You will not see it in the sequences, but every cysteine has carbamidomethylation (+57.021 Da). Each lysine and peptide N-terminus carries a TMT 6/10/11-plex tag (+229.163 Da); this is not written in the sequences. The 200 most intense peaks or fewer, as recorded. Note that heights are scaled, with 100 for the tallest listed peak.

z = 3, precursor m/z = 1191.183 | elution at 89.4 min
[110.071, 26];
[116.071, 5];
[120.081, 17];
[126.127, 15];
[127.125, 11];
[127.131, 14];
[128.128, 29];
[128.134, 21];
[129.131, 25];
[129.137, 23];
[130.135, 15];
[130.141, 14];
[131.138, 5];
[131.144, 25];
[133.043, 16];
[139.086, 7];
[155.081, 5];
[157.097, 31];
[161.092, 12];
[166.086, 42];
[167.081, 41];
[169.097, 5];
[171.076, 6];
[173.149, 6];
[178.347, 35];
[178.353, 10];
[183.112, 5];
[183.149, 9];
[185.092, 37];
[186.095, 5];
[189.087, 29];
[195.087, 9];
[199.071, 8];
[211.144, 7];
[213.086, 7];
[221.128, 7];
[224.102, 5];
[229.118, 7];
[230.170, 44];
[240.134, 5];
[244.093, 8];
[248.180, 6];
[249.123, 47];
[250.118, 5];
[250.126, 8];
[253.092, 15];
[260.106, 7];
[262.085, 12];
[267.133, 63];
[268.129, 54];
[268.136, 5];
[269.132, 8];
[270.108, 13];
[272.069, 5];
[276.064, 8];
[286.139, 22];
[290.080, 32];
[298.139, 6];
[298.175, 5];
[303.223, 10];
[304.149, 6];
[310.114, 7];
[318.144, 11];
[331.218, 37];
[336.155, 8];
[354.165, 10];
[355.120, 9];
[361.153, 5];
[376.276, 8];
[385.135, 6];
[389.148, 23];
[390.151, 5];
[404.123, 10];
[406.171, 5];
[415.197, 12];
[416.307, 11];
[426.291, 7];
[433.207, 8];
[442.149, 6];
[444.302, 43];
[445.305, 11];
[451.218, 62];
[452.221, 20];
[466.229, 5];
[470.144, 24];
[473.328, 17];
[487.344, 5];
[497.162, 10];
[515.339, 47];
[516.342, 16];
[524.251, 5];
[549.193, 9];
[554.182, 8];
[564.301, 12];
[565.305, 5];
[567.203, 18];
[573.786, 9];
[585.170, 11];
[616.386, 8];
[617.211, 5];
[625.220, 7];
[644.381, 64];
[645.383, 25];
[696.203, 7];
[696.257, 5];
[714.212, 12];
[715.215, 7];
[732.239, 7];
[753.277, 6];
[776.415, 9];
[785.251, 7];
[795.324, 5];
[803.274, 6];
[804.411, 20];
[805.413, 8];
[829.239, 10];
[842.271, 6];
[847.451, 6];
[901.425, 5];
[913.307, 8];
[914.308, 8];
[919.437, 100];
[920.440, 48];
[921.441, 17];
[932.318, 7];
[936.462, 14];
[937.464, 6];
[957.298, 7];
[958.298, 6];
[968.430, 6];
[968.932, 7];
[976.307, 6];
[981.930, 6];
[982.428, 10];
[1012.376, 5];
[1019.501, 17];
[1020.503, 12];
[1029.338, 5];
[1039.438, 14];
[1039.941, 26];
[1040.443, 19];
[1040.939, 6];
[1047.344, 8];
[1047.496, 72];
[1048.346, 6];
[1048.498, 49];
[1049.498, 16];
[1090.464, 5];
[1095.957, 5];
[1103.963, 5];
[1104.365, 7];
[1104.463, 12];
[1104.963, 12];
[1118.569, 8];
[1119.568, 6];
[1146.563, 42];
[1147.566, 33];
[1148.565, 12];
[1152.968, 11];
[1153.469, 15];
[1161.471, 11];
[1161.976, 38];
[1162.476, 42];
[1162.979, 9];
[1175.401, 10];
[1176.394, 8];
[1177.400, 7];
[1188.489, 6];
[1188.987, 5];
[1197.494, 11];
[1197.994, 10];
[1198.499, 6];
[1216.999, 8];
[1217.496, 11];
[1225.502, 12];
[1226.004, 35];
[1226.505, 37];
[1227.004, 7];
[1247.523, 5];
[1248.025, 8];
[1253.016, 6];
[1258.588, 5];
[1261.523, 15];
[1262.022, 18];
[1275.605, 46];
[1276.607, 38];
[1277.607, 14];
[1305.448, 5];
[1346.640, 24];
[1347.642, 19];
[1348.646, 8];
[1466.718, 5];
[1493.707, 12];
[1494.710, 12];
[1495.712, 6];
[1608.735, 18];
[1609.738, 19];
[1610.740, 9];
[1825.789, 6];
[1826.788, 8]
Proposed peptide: TLAECDQVEAFDCGHDEDAGAVCEVLPSTF
Confidence in the match: 0.99
Next best: none
Elemental formula: C147[13C]4H228N37[15N]O56S3 | Calculated monoisotopic mass: 3570.5428 Da | Explained intensity: 76% | Cleavages seen: 23 of 29 | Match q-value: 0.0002 | Source protein: Fc receptor-like S, scavenger receptor (Fcrl2, Q91YK7) | Species: Mus musculus
Peak assignments: b6 at 919.437 | b7 at 1047.496 | b4 at 644.381 | y2 at 267.133 | y4 at 451.218 | internal PST-18 at 268.129 | b7 13C at 1048.498 | b6 13C at 920.440 | b3 at 515.339 | y2-18 at 249.123 | b9 at 1275.605 | intact tag at 230.170 | b2 at 444.302 | y1 at 166.086 | b8 at 1146.563 | internal PS-18 at 167.081 | b9 13C at 1276.607 | b20^2 13C2 at 1226.505 | internal PS at 185.092 | b1 at 331.218 | b20^2 13C at 1226.004 | b8 13C at 1147.566 | internal EC at 290.080 | internal PS-28 at 157.097 | tag reporter at 128.128 | internal ST at 189.087 | b16^2 13C at 1039.941 | immonium H at 110.071 | b4 13C at 645.383 | tag reporter at 131.144 | tag reporter at 129.131 | b10 at 1346.640 | internal DCGH at 470.144 | tag reporter at 129.137 | internal VCE at 389.148 | internal PST at 286.139 | tag reporter at 128.134 | y4 13C at 452.221 | b5 at 804.411 | b12 13C at 1609.738 | b16^2 13C2 at 1040.443 | b10 13C at 1347.642 | b12 at 1608.735 | b6 13C2 at 921.441 | immonium F at 120.081 | a7 at 1019.501 | b7 13C2 at 1049.498 | b3 13C at 516.342 | immonium C(cam) at 133.043 | internal HD at 253.092 | tag reporter at 126.127 | b18-17^2 13C at 1153.469 | tag reporter at 130.135 | b16^2 at 1039.438 | b9 13C2 at 1277.607 | tag reporter at 130.141 | tag reporter at 127.131 | b20^2 at 1225.502 | b11 at 1493.707 | b11 13C at 1494.710 | internal ST-28 at 161.092 | y5 at 564.301 | b8 13C2 at 1148.565 | internal EC-28 at 262.085 | a7 13C at 1020.503 | b18-17^2 at 1152.968 | b18^2 at 1161.471 | a2 at 416.307 | tag reporter at 127.125 | b20-17^2 13C at 1217.496 | b2 13C at 445.305 | y3 at 354.165 | a1 at 303.223 | b15^2 13C at 982.428 | internal CDQ at 404.123 | internal HDED at 497.162 | internal LP-28 at 183.149 | b12 13C2 at 1610.740 | a5 at 776.415 | internal CGH at 355.120 | internal GH at 195.087 | a8 at 1118.569 | y2-18 13C at 250.126 | b5 13C at 805.413 | b10 13C2 at 1348.646 | b14 13C at 1826.788 | b20-17^2 at 1216.999 | internal DQ at 244.093 | internal PST-18 13C at 269.132 | y4-18 at 433.207 | y3-18 at 336.155 | internal CD at 276.064 | a4 at 616.386 | internal LP at 211.144 | internal GHD at 310.114 | internal VE at 229.118 | b2-18 at 426.291 | internal VC at 260.106 | b20^2 13C3 at 1227.004 | internal ST-18 at 171.076 | b15^2 at 981.930 | b11 13C2 at 1495.712 | a8 13C at 1119.568 | b19-17^2 at 1188.489 | b14 at 1825.789 | b16^2 13C3 at 1040.939 | tag reporter at 131.138 | b9-17 at 1258.588 | b6-18 at 901.425 | internal LPS at 298.175 | y2 13C at 268.136 | internal VCE 13C at 390.151 | b19-17^2 13C at 1188.987 | internal EC-18 at 272.069 | internal PS 13C at 186.095 | a3 at 487.344 | y5 13C at 565.305 | b17^2 at 1103.963

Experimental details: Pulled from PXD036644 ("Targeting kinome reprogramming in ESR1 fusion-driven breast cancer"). Species listed for the study: Homo sapiens and Mus musculus. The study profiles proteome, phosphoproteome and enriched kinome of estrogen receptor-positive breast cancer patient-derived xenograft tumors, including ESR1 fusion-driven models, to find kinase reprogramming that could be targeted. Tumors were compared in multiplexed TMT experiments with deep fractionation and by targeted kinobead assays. Enzyme used for proteolysis: trypsin. The instrument in this experiment was LTQ Orbitrap; ions were fragmented by HCD.